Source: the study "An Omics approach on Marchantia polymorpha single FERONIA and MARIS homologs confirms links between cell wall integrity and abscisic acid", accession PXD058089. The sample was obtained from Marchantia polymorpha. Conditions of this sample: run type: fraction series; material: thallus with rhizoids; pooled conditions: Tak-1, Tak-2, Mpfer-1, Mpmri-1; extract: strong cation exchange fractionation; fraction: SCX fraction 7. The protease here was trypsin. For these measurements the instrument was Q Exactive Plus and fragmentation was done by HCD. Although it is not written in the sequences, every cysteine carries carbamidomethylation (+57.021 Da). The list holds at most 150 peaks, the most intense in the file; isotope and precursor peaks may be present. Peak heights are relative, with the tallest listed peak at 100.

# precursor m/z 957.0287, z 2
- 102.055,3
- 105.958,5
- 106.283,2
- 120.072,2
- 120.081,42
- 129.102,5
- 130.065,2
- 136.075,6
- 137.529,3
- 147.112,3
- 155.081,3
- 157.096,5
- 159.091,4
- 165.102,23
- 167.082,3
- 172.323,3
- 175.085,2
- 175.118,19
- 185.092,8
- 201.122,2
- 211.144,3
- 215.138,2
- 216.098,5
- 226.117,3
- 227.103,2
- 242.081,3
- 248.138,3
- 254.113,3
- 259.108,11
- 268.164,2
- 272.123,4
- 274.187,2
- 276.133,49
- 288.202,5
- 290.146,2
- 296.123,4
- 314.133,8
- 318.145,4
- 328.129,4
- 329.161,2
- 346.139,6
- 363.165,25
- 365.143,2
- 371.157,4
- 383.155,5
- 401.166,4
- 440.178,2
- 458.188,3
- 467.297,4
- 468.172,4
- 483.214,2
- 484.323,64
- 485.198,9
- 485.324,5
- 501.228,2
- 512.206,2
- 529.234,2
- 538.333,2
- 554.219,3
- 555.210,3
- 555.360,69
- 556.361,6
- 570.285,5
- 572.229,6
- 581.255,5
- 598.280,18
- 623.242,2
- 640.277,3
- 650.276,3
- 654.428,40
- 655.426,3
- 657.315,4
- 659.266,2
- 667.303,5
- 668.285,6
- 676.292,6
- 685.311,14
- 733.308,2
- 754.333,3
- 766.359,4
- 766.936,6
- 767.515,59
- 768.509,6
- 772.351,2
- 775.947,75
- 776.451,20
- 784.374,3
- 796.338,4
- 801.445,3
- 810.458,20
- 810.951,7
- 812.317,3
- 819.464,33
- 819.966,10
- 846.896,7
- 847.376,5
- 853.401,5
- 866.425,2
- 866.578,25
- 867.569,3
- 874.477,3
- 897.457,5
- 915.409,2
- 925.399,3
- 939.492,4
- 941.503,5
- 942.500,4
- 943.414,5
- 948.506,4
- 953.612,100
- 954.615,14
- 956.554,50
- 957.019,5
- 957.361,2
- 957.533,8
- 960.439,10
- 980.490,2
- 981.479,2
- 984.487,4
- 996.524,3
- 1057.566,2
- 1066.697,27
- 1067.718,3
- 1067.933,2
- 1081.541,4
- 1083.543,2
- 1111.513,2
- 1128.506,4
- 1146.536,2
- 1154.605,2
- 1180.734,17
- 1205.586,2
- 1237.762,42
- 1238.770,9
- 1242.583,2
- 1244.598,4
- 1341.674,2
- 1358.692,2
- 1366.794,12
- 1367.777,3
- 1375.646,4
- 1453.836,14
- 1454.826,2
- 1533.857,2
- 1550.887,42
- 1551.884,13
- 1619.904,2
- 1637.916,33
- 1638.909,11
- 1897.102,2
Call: FQSPSEGNISVIVAPVLR
How sure: 99%
Modified residues: none | Chemical formula: C86H141N23O26 | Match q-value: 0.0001 | Source protein: PsbP C-terminal domain-containing protein (AXG93_4689s1060, A0A176WLW7) | Residues: 157-174 | Order not fixed by the main ion series: F1-Q2, P15-V16
Explained peaks:
imm E	102.055
imm F	120.081
internal SP-CO	157.096
internal SP-H2O	167.082
y1	175.118
internal SP	185.092
internal IS	201.122
internal QS	216.098
a2	248.138
internal SPS-H2O	254.113
b2-NH3	259.108
internal VAP	268.164
internal SPS	272.123
b2	276.133
y2	288.202
internal PSE-H2O	296.123
internal PSE	314.133
b3-NH3	346.139
b3	363.165
internal PSEG	371.157
internal SPSE	401.166
y4-NH3	467.297
y4	484.323
internal PSEGN	485.198
y4 13C	485.324
b5-H2O	529.234
y5-NH3	538.333
y5	555.360
y5 13C	556.361
internal PSEGNI	598.280
y6	654.428
y6 13C	655.426
b6-NH3	659.266
b6	676.292
b7	733.308
y15-H2O(2+)	766.936
y7	767.515
y15(2+)	775.947
y15(2+) 13C	776.451
y16-H2O(2+)	810.458
y16(2+)	819.464
y16(2+) 13C	819.966
y8	866.578
b9-NH3	943.414
precursor-NH3(2+)	948.506
y9	953.612
y9 13C	954.615
precursor(2+)	957.019
b9	960.439
y10	1066.697
b11	1146.536
y11	1180.734
y12	1237.762
y12 13C	1238.770
b13-NH3	1341.674
b13	1358.692
y13	1366.794
y14	1453.836
y15-NH3	1533.857
y15	1550.887
y15 13C	1551.884
y16-H2O	1619.904
y16	1637.916
y16 13C	1638.909